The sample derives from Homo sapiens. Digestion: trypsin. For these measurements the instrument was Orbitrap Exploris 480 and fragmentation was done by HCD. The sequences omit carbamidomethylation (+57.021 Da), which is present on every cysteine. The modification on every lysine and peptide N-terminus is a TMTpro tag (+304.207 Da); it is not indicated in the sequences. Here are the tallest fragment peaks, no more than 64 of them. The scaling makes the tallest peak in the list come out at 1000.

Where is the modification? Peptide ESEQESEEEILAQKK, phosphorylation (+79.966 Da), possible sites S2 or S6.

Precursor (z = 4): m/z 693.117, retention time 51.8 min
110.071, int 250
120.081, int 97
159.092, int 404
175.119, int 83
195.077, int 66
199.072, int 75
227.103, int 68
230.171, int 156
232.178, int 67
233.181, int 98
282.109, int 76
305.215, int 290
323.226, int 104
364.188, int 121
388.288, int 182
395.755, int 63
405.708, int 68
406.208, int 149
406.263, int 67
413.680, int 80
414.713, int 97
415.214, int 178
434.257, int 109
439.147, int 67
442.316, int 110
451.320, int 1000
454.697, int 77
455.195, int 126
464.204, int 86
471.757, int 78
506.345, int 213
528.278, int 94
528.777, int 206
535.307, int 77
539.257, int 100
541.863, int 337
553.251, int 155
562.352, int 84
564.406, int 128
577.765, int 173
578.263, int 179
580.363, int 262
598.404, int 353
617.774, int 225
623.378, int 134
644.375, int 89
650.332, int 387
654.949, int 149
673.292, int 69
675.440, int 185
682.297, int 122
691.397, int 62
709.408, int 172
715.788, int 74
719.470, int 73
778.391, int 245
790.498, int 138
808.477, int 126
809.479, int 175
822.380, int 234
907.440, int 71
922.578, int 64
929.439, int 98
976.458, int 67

The modification lies on S6, hence ESEQES[+79.9663]EEEILAQKK. The assignment to S6 agrees with b3 at 650.332, b4 at 778.391 and b5 at 907.440, while the assignment to S2 does not.

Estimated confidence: 0.99
Fragment assignments: 305.215: intact tag, 406.263: a1, 434.257: b1, 442.316: y2 2+, 451.320: y1, 506.345: y3 2+, 541.863: y4 2+, 598.404: y5 2+, 650.332: b3, 654.949: y6 2+, 719.470: y7 2+, 778.391: b4, 907.440: b5, 976.458: b6-H3PO4